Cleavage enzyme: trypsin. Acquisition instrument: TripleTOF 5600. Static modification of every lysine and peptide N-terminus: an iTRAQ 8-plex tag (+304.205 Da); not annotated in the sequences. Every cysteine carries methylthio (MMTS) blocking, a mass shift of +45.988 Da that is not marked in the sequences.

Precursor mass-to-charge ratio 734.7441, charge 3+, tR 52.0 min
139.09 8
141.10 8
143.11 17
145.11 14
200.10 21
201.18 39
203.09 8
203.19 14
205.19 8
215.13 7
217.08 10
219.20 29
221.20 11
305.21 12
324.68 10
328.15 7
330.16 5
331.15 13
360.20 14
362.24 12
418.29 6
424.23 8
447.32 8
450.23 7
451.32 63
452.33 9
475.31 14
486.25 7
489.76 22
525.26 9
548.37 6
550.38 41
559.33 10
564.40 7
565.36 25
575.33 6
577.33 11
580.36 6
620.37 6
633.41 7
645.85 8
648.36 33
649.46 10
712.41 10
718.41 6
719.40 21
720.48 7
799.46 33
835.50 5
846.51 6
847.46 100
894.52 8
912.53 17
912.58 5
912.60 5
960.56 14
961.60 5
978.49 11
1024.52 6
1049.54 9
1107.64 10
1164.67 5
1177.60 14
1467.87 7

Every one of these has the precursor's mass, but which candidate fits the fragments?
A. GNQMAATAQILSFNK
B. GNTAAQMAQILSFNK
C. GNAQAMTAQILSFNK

The answer is B. Tally of matched b and y ions: 7 for A, 10 for B and 6 for C.

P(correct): 99%
Explained peaks: 847.46 is b6; 451.32 is y1; 799.46 is y4; 648.36 is b4; 565.36 is y2; 719.40 is b5; 1177.60 is b9; 305.21 is whole tag; 577.33 is b3; 978.49 is b7; 1049.54 is b8; 894.52 is y5-H2O; 620.37 is a4